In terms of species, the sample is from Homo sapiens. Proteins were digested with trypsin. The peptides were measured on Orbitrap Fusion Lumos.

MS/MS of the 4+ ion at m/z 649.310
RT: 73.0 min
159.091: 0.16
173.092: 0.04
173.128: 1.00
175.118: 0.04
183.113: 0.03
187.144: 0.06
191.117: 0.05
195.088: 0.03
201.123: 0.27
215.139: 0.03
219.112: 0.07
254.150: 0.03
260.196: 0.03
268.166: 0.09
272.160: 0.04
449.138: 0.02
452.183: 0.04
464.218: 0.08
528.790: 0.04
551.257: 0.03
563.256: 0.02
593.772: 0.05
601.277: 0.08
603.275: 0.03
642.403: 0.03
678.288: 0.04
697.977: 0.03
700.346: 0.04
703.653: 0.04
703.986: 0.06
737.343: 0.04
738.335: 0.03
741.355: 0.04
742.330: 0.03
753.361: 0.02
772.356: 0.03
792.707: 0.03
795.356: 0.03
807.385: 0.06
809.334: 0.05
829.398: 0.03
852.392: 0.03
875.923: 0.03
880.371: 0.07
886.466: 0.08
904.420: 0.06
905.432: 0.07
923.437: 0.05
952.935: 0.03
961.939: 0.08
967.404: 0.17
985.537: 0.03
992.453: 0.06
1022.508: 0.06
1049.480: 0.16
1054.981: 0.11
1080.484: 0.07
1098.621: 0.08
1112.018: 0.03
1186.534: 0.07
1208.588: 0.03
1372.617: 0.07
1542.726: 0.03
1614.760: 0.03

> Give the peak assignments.
464.218 y4
601.277 y5 +H
700.346 y6 +V
829.398 y7 +E
992.453 y8 +Y
1049.480 y9 +G
1186.534 y10 +H
593.772 y10^2
1372.617 y11 +W
1542.726 y13 +AV
807.385 y14^2 +A
875.923 y15^2 +H
904.420 y16^2 +G
603.275 y16^3
961.939 y17^2 +D
1054.981 y18^2 +W
703.653 y18^3
741.355 y19^3 +L
201.123 b2 +TV
272.160 b3 +A
678.288 y11-NH3^2
952.935 y17-H2O^2
183.113 b2-H2O
254.150 b3-H2O
173.128 a2
173.092 AT internal
187.144 TL-CO internal
195.088 GH internal
215.139 TL internal
159.091 imm W
703.986 y18^3 iso1

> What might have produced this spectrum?
TVATLWDGHAAVWHGYEVHGMEK, probability 99%
Probably co-isolated: FALSAMDMEQR (2+), giving y1 175.118, b2 219.112, y6 809.334, y7 880.371, y8 967.404, y9 1080.484